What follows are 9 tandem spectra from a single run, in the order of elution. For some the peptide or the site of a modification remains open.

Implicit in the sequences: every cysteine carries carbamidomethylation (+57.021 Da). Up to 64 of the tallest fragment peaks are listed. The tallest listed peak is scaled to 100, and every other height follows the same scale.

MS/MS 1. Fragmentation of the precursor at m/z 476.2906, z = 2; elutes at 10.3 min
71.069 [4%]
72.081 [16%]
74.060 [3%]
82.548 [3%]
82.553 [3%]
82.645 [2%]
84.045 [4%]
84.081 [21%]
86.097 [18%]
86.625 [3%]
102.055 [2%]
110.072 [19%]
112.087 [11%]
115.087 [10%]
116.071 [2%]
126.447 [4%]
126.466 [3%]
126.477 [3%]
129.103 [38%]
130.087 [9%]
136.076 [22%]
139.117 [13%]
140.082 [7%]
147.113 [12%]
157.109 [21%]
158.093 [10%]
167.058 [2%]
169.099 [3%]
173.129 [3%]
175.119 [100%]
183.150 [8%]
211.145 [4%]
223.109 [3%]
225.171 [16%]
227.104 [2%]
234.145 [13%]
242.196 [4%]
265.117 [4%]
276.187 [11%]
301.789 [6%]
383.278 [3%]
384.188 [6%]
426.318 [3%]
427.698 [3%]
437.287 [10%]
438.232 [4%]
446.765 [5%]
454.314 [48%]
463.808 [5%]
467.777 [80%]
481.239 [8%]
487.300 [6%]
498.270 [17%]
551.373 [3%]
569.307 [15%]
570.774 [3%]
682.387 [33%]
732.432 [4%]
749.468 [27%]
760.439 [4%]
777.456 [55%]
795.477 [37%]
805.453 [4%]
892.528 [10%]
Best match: no confident match

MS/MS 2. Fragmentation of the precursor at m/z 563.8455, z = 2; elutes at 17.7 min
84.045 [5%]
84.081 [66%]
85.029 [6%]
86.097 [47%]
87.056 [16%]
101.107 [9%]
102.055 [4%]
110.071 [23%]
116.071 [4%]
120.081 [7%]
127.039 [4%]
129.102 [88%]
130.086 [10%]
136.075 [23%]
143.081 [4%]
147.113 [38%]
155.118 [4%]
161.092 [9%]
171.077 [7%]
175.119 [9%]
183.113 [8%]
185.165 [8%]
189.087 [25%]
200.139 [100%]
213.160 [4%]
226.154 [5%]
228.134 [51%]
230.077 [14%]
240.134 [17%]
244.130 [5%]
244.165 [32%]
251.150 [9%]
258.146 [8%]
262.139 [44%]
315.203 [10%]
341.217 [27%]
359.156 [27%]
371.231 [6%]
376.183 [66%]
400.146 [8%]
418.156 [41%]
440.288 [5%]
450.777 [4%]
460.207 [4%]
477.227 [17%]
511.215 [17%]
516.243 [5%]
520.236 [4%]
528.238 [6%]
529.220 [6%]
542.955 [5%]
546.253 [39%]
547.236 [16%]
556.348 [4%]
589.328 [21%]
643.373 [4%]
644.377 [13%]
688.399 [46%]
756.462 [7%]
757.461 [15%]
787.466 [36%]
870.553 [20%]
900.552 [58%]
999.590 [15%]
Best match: KEILATGVAPK
P(correct): 0.90
Matched peaks:
84.045 [5%] [E-H2O immonium]
84.081 [66%] [K-NH3 immonium]
85.029 [6%] [none]
86.097 [47%] [L/I immonium]
87.056 [16%] [none]
101.107 [9%] [a1]
102.055 [4%] [E immonium]
110.071 [23%] [none]
116.071 [4%] [none]
120.081 [7%] [none]
127.039 [4%] [none]
129.102 [88%] [y1-H2O]
130.086 [10%] [y1-NH3]
136.075 [23%] [none]
143.081 [4%] [none]
147.113 [38%] [y1]
155.118 [4%] [none]
161.092 [9%] [none]
171.077 [7%] [none]
175.119 [9%] [none]
183.113 [8%] [none]
185.165 [8%] [none]
189.087 [25%] [none]
200.139 [100%] [none]
213.160 [4%] [none]
226.154 [5%] [y2-H2O]
228.134 [51%] [none]
230.077 [14%] [none]
240.134 [17%] [b2-H2O]
244.130 [5%] [none]
244.165 [32%] [y2]
251.150 [9%] [none]
258.146 [8%] [b2]
262.139 [44%] [none]
315.203 [10%] [y3]
341.217 [27%] [none]
359.156 [27%] [none]
371.231 [6%] [b3]
376.183 [66%] [none]
400.146 [8%] [none]
418.156 [41%] [none]
440.288 [5%] [none]
450.777 [4%] [none]
460.207 [4%] [none]
477.227 [17%] [none]
511.215 [17%] [none]
516.243 [5%] [none]
520.236 [4%] [none]
528.238 [6%] [none]
529.220 [6%] [none]
542.955 [5%] [none]
546.253 [39%] [none]
547.236 [16%] [none]
556.348 [4%] [none]
589.328 [21%] [none]
643.373 [4%] [y7]
644.377 [13%] [none]
688.399 [46%] [none]
756.462 [7%] [y8]
757.461 [15%] [none]
787.466 [36%] [none]
870.553 [20%] [none]
900.552 [58%] [none]
999.590 [15%] [none]

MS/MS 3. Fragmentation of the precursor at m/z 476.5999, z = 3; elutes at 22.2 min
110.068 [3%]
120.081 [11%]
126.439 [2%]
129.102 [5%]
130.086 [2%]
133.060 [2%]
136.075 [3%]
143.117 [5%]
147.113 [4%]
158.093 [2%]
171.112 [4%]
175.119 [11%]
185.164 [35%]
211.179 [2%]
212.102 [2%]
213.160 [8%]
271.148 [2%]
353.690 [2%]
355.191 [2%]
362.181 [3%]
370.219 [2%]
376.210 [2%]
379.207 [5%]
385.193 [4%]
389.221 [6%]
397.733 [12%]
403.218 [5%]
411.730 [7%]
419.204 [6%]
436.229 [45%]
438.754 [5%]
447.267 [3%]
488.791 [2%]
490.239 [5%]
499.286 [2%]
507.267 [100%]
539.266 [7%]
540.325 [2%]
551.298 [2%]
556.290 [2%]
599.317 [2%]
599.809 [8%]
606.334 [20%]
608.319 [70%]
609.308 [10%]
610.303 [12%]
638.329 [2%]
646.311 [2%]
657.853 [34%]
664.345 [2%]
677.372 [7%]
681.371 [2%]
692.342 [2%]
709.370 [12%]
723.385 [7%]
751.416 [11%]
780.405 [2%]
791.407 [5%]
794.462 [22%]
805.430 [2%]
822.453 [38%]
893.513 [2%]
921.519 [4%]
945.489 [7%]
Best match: LVNRGPNAVAGGFR
P(correct): 0.99
Matched peaks:
110.068 [3%] [none]
120.081 [11%] [F immonium]
126.439 [2%] [none]
129.102 [5%] [none]
130.086 [2%] [none]
133.060 [2%] [none]
136.075 [3%] [none]
143.117 [5%] [internal-AV-CO]
147.113 [4%] [none]
158.093 [2%] [y1-NH3]
171.112 [4%] [internal-AV]
175.119 [11%] [y1]
185.164 [35%] [a2]
211.179 [2%] [none]
212.102 [2%] [internal-PN]
213.160 [8%] [b2]
271.148 [2%] [internal-NR]
353.690 [2%] [none]
355.191 [2%] [none]
362.181 [3%] [y3-NH3]
370.219 [2%] [internal-VNR]
376.210 [2%] [b7^2]
379.207 [5%] [y3]
385.193 [4%] [none]
389.221 [6%] [none]
397.733 [12%] [none]
403.218 [5%] [b8-NH3^2]
411.730 [7%] [b8^2]
419.204 [6%] [y4-NH3]
436.229 [45%] [y4]
438.754 [5%] [none]
447.267 [3%] [none]
488.791 [2%] [none]
490.239 [5%] [y5-NH3]
499.286 [2%] [none]
507.267 [100%] [y5]
539.266 [7%] [none]
540.325 [2%] [b5]
551.298 [2%] [y11^2]
556.290 [2%] [none]
599.317 [2%] [none]
599.809 [8%] [y12-NH3^2]
606.334 [20%] [y6]
608.319 [70%] [y12^2]
609.308 [10%] [none]
610.303 [12%] [none]
638.329 [2%] [none]
646.311 [2%] [none]
657.853 [34%] [y13^2]
664.345 [2%] [none]
677.372 [7%] [y7]
681.371 [2%] [none]
692.342 [2%] [none]
709.370 [12%] [none]
723.385 [7%] [none]
751.416 [11%] [b7]
780.405 [2%] [none]
791.407 [5%] [y8]
794.462 [22%] [a8]
805.430 [2%] [b8-NH3]
822.453 [38%] [b8]
893.513 [2%] [none]
921.519 [4%] [b9]
945.489 [7%] [y10]

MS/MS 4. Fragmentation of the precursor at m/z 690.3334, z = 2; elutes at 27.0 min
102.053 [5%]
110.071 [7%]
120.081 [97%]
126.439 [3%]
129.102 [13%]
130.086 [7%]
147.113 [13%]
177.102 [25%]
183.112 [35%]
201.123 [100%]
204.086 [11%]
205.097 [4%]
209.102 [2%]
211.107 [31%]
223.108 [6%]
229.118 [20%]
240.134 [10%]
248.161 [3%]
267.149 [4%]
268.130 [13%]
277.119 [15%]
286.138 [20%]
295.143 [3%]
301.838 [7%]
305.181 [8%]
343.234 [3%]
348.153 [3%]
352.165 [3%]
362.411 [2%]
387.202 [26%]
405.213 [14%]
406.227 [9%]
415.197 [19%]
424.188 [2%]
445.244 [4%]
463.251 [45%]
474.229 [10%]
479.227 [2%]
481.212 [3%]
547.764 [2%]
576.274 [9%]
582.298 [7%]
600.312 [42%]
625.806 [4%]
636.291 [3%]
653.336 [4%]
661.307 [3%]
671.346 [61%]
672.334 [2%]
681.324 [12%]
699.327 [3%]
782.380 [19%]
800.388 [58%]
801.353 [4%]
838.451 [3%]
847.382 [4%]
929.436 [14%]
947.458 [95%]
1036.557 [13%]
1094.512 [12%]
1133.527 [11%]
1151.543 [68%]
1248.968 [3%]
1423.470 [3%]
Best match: EVGFFEAHGTGTK
P(correct): 0.99
Matched peaks:
102.053 [5%] [none]
110.071 [7%] [H immonium]
120.081 [97%] [F immonium]
126.439 [3%] [none]
129.102 [13%] [y1-H2O]
130.086 [7%] [y1-NH3]
147.113 [13%] [y1]
177.102 [25%] [internal-GF-CO]
183.112 [35%] [none]
201.123 [100%] [a2]
204.086 [11%] [none]
205.097 [4%] [internal-GF]
209.102 [2%] [internal-AH]
211.107 [31%] [b2-H2O]
223.108 [6%] [none]
229.118 [20%] [b2]
240.134 [10%] [none]
248.161 [3%] [y2]
267.149 [4%] [internal-FF-CO]
268.130 [13%] [b3-H2O]
277.119 [15%] [internal-FE]
286.138 [20%] [b3]
295.143 [3%] [internal-FF]
301.838 [7%] [none]
305.181 [8%] [y3]
343.234 [3%] [none]
348.153 [3%] [internal-FEA]
352.165 [3%] [internal-GFF]
362.411 [2%] [none]
387.202 [26%] [none]
405.213 [14%] [none]
406.227 [9%] [y4]
415.197 [19%] [b4-H2O]
424.188 [2%] [internal-FFE]
445.244 [4%] [y5-H2O]
463.251 [45%] [y5]
474.229 [10%] [y9^2]
479.227 [2%] [none]
481.212 [3%] [none]
547.764 [2%] [y10^2]
576.274 [9%] [y11^2]
582.298 [7%] [y6-H2O]
600.312 [42%] [y6]
625.806 [4%] [y12^2]
636.291 [3%] [none]
653.336 [4%] [y7-H2O]
661.307 [3%] [none]
671.346 [61%] [y7]
672.334 [2%] [none]
681.324 [12%] [p-H2O^2]
699.327 [3%] [none]
782.380 [19%] [y8-H2O]
800.388 [58%] [y8]
801.353 [4%] [none]
838.451 [3%] [none]
847.382 [4%] [none]
929.436 [14%] [y9-H2O]
947.458 [95%] [y9]
1036.557 [13%] [none]
1094.512 [12%] [y10]
1133.527 [11%] [y11-H2O]
1151.543 [68%] [y11]
1248.968 [3%] [none]
1423.470 [3%] [none]

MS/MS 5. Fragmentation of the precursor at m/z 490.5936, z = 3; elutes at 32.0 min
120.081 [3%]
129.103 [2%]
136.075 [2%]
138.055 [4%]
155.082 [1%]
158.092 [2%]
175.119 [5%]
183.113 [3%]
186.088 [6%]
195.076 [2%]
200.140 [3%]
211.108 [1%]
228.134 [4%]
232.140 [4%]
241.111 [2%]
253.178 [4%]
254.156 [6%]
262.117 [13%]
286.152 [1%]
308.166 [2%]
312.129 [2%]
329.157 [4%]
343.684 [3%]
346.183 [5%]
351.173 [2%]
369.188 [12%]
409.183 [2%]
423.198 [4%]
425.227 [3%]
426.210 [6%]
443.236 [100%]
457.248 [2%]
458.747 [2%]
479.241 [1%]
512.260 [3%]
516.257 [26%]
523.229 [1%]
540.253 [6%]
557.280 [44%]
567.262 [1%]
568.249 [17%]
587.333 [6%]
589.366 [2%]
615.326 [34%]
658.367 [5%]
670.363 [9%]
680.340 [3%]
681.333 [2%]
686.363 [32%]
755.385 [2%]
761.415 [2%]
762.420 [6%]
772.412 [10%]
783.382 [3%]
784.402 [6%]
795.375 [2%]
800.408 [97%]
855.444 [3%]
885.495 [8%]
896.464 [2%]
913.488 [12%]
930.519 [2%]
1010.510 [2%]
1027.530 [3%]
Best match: RPDFVANINPNGR
P(correct): 0.99
Matched peaks:
120.081 [3%] [F immonium]
129.103 [2%] [none]
136.075 [2%] [none]
138.055 [4%] [none]
155.082 [1%] [none]
158.092 [2%] [y1-NH3]
175.119 [5%] [y1]
183.113 [3%] [none]
186.088 [6%] [internal-AN]
195.076 [2%] [none]
200.140 [3%] [internal-NI-CO]
211.108 [1%] [none]
228.134 [4%] [internal-NI]
232.140 [4%] [y2]
241.111 [2%] [none]
253.178 [4%] [none]
254.156 [6%] [none]
262.117 [13%] [none]
286.152 [1%] [none]
308.166 [2%] [b5^2]
312.129 [2%] [none]
329.157 [4%] [y3-NH3]
343.684 [3%] [b6^2]
346.183 [5%] [y3]
351.173 [2%] [none]
369.188 [12%] [b3]
409.183 [2%] [none]
423.198 [4%] [none]
425.227 [3%] [y4-H2O]
426.210 [6%] [y4-NH3]
443.236 [100%] [y4]
457.248 [2%] [b8^2]
458.747 [2%] [none]
479.241 [1%] [none]
512.260 [3%] [none]
516.257 [26%] [b4]
523.229 [1%] [none]
540.253 [6%] [y5-NH3]
557.280 [44%] [y5]
567.262 [1%] [none]
568.249 [17%] [none]
587.333 [6%] [a5]
589.366 [2%] [none]
615.326 [34%] [b5]
658.367 [5%] [a6]
670.363 [9%] [y6]
680.340 [3%] [none]
681.333 [2%] [none]
686.363 [32%] [b6]
755.385 [2%] [none]
761.415 [2%] [none]
762.420 [6%] [none]
772.412 [10%] [a7]
783.382 [3%] [b7-NH3]
784.402 [6%] [y7]
795.375 [2%] [none]
800.408 [97%] [b7]
855.444 [3%] [y8]
885.495 [8%] [a8]
896.464 [2%] [b8-NH3]
913.488 [12%] [b8]
930.519 [2%] [none]
1010.510 [2%] [b9-NH3]
1027.530 [3%] [b9]

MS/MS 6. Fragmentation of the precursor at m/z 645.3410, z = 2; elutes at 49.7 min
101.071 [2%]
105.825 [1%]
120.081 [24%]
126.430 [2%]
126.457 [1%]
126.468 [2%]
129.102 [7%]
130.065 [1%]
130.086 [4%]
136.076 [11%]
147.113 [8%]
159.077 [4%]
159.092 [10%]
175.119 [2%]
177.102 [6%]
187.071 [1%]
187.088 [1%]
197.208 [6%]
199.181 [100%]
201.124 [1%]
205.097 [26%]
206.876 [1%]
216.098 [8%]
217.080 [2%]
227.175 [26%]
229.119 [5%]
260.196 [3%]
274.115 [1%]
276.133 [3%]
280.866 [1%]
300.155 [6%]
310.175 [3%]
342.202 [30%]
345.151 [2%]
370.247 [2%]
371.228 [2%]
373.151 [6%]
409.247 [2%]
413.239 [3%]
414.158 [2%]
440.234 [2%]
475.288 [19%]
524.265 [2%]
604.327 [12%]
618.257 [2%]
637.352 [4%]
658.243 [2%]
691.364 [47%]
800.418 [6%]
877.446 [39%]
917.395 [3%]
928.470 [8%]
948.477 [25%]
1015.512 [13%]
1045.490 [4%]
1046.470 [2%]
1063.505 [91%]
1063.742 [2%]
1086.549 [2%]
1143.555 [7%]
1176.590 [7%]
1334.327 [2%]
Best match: LIDAWSESQLK
P(correct): 0.99
Matched peaks:
101.071 [2%] [Q immonium]
105.825 [1%] [none]
120.081 [24%] [none]
126.430 [2%] [none]
126.457 [1%] [none]
126.468 [2%] [none]
129.102 [7%] [y1-H2O]
130.065 [1%] [none]
130.086 [4%] [y1-NH3]
136.076 [11%] [none]
147.113 [8%] [y1]
159.077 [4%] [internal-DA-CO]
159.092 [10%] [W immonium]
175.119 [2%] [none]
177.102 [6%] [none]
187.071 [1%] [internal-DA]
187.088 [1%] [none]
197.208 [6%] [none]
199.181 [100%] [a2]
201.124 [1%] [internal-ID-CO]
205.097 [26%] [none]
206.876 [1%] [none]
216.098 [8%] [internal-SQ]
217.080 [2%] [internal-SE]
227.175 [26%] [b2]
229.119 [5%] [internal-ID]
260.196 [3%] [y2]
274.115 [1%] [none]
276.133 [3%] [none]
280.866 [1%] [none]
300.155 [6%] [internal-IDA]
310.175 [3%] [none]
342.202 [30%] [b3]
345.151 [2%] [none]
370.247 [2%] [y3-H2O]
371.228 [2%] [y3-NH3]
373.151 [6%] [internal-DAW]
409.247 [2%] [none]
413.239 [3%] [b4]
414.158 [2%] [none]
440.234 [2%] [none]
475.288 [19%] [y4]
524.265 [2%] [none]
604.327 [12%] [y5]
618.257 [2%] [none]
637.352 [4%] [none]
658.243 [2%] [none]
691.364 [47%] [y6]
800.418 [6%] [none]
877.446 [39%] [y7]
917.395 [3%] [none]
928.470 [8%] [none]
948.477 [25%] [y8]
1015.512 [13%] [none]
1045.490 [4%] [y9-H2O]
1046.470 [2%] [y9-NH3]
1063.505 [91%] [y9]
1063.742 [2%] [none]
1086.549 [2%] [none]
1143.555 [7%] [none]
1176.590 [7%] [y10]
1334.327 [2%] [none]
Probable second peptide in the scan: FGASGAYLDVYK, 2+, precursor 645.82. Ions: b2 205.097, b3 276.133, y2 310.175, y3 409.247, y5 637.352, y6 800.418, y9 1015.512, y10 1086.549

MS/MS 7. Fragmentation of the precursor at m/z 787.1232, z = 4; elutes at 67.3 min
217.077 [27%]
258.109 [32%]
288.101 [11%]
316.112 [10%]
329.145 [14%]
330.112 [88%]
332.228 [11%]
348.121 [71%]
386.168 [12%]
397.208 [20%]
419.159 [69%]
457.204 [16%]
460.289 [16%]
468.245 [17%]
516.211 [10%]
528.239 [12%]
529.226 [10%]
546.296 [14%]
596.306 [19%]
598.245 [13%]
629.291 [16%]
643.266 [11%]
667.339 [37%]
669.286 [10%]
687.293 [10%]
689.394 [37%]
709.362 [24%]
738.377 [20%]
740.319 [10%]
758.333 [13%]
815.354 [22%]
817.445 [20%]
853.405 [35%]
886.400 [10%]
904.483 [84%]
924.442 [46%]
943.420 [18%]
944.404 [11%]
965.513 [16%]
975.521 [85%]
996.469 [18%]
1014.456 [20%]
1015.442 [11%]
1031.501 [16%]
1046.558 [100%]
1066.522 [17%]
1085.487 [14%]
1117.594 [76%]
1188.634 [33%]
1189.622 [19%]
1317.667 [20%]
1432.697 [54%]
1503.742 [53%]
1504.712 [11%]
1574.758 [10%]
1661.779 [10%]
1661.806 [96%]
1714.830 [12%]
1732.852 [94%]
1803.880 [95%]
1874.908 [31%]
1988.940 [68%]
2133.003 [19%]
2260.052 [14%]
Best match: DTMAPIGEAGAAADAAASAADEAAAASQGTAGAGKK
P(correct): 0.99
Matched peaks:
217.077 [27%] [none]
258.109 [32%] [internal-GEA]
288.101 [11%] [none]
316.112 [10%] [internal-ADE]
329.145 [14%] [internal-EAGA]
330.112 [88%] [b3-H2O]
332.228 [11%] [y3]
348.121 [71%] [b3]
386.168 [12%] [none]
397.208 [20%] [internal-PIGE]
419.159 [69%] [b4]
457.204 [16%] [none]
460.289 [16%] [y5]
468.245 [17%] [internal-PIGEA]
516.211 [10%] [b5]
528.239 [12%] [none]
529.226 [10%] [none]
546.296 [14%] [none]
596.306 [19%] [none]
598.245 [13%] [none]
629.291 [16%] [b6]
643.266 [11%] [none]
667.339 [37%] [none]
669.286 [10%] [none]
687.293 [10%] [none]
689.394 [37%] [y8]
709.362 [24%] [none]
738.377 [20%] [none]
740.319 [10%] [none]
758.333 [13%] [none]
815.354 [22%] [b8]
817.445 [20%] [y9]
853.405 [35%] [none]
886.400 [10%] [b9]
904.483 [84%] [y10]
924.442 [46%] [none]
943.420 [18%] [b10]
944.404 [11%] [none]
965.513 [16%] [none]
975.521 [85%] [y11]
996.469 [18%] [none]
1014.456 [20%] [b11]
1015.442 [11%] [none]
1031.501 [16%] [none]
1046.558 [100%] [y12]
1066.522 [17%] [y25^2]
1085.487 [14%] [b12]
1117.594 [76%] [y13]
1188.634 [33%] [y14]
1189.622 [19%] [none]
1317.667 [20%] [y15]
1432.697 [54%] [y16]
1503.742 [53%] [y17]
1504.712 [11%] [none]
1574.758 [10%] [y18]
1661.779 [10%] [none]
1661.806 [96%] [y19]
1714.830 [12%] [y20-H2O]
1732.852 [94%] [y20]
1803.880 [95%] [y21]
1874.908 [31%] [y22]
1988.940 [68%] [none]
2133.003 [19%] [none]
2260.052 [14%] [y27]

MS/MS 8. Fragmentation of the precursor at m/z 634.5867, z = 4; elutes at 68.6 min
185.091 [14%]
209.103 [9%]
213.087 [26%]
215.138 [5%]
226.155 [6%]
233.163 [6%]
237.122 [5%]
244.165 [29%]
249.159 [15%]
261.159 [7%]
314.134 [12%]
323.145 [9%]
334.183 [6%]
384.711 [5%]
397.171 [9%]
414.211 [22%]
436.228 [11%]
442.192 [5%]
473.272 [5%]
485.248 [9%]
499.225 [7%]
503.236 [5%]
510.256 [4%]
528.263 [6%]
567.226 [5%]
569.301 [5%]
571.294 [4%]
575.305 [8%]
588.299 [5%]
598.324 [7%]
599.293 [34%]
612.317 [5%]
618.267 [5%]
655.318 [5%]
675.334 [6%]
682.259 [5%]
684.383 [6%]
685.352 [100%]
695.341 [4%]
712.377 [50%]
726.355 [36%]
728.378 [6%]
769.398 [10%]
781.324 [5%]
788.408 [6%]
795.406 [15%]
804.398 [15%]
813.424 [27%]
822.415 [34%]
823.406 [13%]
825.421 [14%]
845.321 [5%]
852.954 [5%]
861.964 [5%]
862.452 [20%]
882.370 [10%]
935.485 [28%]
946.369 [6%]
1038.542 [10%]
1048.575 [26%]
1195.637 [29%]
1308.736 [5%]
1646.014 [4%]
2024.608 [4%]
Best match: YLHANLTPDTTLFLLHPDQTPK
P(correct): 0.99
Matched peaks:
185.091 [14%] [internal-PD-CO]
209.103 [9%] [internal-HA]
213.087 [26%] [internal-PD]
215.138 [5%] [internal-LT]
226.155 [6%] [y2-H2O]
233.163 [6%] [internal-LF-CO]
237.122 [5%] [none]
244.165 [29%] [y2]
249.159 [15%] [a2]
261.159 [7%] [internal-LF]
314.134 [12%] [internal-TPD]
323.145 [9%] [internal-HAN]
334.183 [6%] [none]
384.711 [5%] [none]
397.171 [9%] [none]
414.211 [22%] [b3]
436.228 [11%] [internal-LHAN]
442.192 [5%] [internal-PDQT]
473.272 [5%] [y4]
485.248 [9%] [b4]
499.225 [7%] [none]
503.236 [5%] [none]
510.256 [4%] [none]
528.263 [6%] [internal-PDTTL]
567.226 [5%] [none]
569.301 [5%] [none]
571.294 [4%] [a5]
575.305 [8%] [none]
588.299 [5%] [y5]
598.324 [7%] [y10^2]
599.293 [34%] [b5]
612.317 [5%] [none]
618.267 [5%] [none]
655.318 [5%] [none]
675.334 [6%] [internal-PDTTLF]
682.259 [5%] [none]
684.383 [6%] [a6]
685.352 [100%] [y6]
695.341 [4%] [b6-NH3]
712.377 [50%] [b6]
726.355 [36%] [none]
728.378 [6%] [none]
769.398 [10%] [none]
781.324 [5%] [none]
788.408 [6%] [none]
795.406 [15%] [b7-H2O]
804.398 [15%] [y7-H2O]
813.424 [27%] [b7]
822.415 [34%] [y7]
823.406 [13%] [none]
825.421 [14%] [none]
845.321 [5%] [none]
852.954 [5%] [y15-H2O^2]
861.964 [5%] [y15^2]
862.452 [20%] [none]
882.370 [10%] [none]
935.485 [28%] [y8]
946.369 [6%] [none]
1038.542 [10%] [none]
1048.575 [26%] [y9]
1195.637 [29%] [y10]
1308.736 [5%] [y11]
1646.014 [4%] [none]
2024.608 [4%] [none]

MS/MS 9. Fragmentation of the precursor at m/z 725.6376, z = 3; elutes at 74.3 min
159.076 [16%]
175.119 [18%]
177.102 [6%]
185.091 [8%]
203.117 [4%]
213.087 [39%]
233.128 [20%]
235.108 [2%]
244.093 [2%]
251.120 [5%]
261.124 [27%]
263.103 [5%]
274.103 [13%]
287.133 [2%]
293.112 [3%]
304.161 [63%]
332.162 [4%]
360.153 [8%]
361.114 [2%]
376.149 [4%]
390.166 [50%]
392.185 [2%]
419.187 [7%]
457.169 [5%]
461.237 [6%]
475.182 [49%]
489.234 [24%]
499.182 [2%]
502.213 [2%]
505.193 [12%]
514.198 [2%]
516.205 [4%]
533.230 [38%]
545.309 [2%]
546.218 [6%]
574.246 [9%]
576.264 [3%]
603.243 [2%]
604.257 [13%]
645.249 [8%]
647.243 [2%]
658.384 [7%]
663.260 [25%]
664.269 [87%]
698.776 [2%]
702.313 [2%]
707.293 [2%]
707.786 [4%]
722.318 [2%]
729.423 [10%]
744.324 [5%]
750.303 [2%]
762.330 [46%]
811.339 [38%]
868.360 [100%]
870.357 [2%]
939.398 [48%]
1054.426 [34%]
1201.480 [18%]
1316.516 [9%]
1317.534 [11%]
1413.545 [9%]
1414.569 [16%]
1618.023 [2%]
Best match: SADPYEVPDFDAGFMNDER
P(correct): 0.99
Matched peaks:
159.076 [16%] [b2]
175.119 [18%] [y1]
177.102 [6%] [none]
185.091 [8%] [internal-DP-CO]
203.117 [4%] [none]
213.087 [39%] [internal-DP]
233.128 [20%] [internal-PY-CO]
235.108 [2%] [internal-DF-CO]
244.093 [2%] [internal-DAG]
251.120 [5%] [none]
261.124 [27%] [internal-PY]
263.103 [5%] [internal-DF]
274.103 [13%] [b3]
287.133 [2%] [y2-NH3]
293.112 [3%] [internal-YE]
304.161 [63%] [y2]
332.162 [4%] [none]
360.153 [8%] [internal-PDF]
361.114 [2%] [internal-MND]
376.149 [4%] [internal-DPY]
390.166 [50%] [internal-PYE]
392.185 [2%] [none]
419.187 [7%] [y3]
457.169 [5%] [none]
461.237 [6%] [none]
475.182 [49%] [internal-PDFD]
489.234 [24%] [internal-PYEV]
499.182 [2%] [none]
502.213 [2%] [none]
505.193 [12%] [internal-DPYE]
514.198 [2%] [none]
516.205 [4%] [b5-H2O]
533.230 [38%] [y4]
545.309 [2%] [none]
546.218 [6%] [internal-PDFDA]
574.246 [9%] [none]
576.264 [3%] [none]
603.243 [2%] [internal-PDFDAG]
604.257 [13%] [none]
645.249 [8%] [b6-H2O]
647.243 [2%] [y5-NH3]
658.384 [7%] [none]
663.260 [25%] [b6]
664.269 [87%] [y5]
698.776 [2%] [y12-NH3^2]
702.313 [2%] [none]
707.293 [2%] [y12^2]
707.786 [4%] [none]
722.318 [2%] [none]
729.423 [10%] [none]
744.324 [5%] [b7-H2O]
750.303 [2%] [none]
762.330 [46%] [b7]
811.339 [38%] [y6]
868.360 [100%] [y7]
870.357 [2%] [none]
939.398 [48%] [y8]
1054.426 [34%] [y9]
1201.480 [18%] [none]
1316.516 [9%] [y11]
1317.534 [11%] [none]
1413.545 [9%] [none]
1414.569 [16%] [none]
1618.023 [2%] [none]

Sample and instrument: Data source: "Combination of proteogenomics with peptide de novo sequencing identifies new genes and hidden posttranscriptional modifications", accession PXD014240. The biological material was derived from Sordaria macrospora. Sample details: strain: R19027 (wild type); genotype: wild type; genome: PRJNA391581; material: mycelium; time: 7 days; medium: BMM liquid medium; method: trypsin digestion, pH 8. The protease here was trypsin.